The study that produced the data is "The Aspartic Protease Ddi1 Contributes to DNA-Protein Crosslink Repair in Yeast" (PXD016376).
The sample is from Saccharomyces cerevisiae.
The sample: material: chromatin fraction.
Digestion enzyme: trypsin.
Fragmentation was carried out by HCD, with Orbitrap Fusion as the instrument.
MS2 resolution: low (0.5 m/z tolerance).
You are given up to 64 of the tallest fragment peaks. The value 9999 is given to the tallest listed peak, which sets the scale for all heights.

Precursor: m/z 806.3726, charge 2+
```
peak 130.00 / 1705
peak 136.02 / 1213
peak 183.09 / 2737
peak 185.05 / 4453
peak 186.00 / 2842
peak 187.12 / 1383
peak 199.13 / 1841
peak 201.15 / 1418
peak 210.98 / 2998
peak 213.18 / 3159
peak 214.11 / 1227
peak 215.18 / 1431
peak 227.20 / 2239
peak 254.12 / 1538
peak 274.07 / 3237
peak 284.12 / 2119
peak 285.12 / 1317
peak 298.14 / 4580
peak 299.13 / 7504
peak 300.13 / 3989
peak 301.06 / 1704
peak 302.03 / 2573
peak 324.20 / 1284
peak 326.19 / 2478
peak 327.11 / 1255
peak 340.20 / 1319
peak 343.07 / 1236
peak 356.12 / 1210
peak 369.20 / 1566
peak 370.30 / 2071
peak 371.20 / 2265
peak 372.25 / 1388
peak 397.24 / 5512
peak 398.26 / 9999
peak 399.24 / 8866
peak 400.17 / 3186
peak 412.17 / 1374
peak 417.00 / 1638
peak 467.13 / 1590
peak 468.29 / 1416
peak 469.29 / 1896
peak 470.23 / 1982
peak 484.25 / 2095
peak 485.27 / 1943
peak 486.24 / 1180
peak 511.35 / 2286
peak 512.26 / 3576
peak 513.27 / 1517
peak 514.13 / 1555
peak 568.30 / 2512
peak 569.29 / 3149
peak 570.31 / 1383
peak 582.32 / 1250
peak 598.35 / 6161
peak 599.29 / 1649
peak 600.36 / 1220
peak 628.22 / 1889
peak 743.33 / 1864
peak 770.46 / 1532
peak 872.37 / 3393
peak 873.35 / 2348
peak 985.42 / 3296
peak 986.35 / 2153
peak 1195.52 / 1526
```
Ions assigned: 397.24 (y3+), 484.25 (y4+), 628.22 (y6+), 743.33 (y7+), 872.37 (y8+), 985.42 (y9+), 1195.52 (y11+), 598.35 (y11++), 302.03 (b2+), 417.00 (b3+), 514.13 (b4+), 467.13 (y4-NH3+), 284.12 (b2-H2O+), 274.07 (a2+), 873.35 (y8+ isotope), 986.35 (y9+ isotope)
Proposed peptides:
  DWDPLIEDGSSNQK(+8) - 0.99
Mass error: +0.2 ppm | Intensity explained: 27% | Protein: Altered inheritance of mitochondria protein 9, mitochondrial (AIM9, P40053) | Position in protein: 234-247 | Organism: Saccharomyces cerevisiae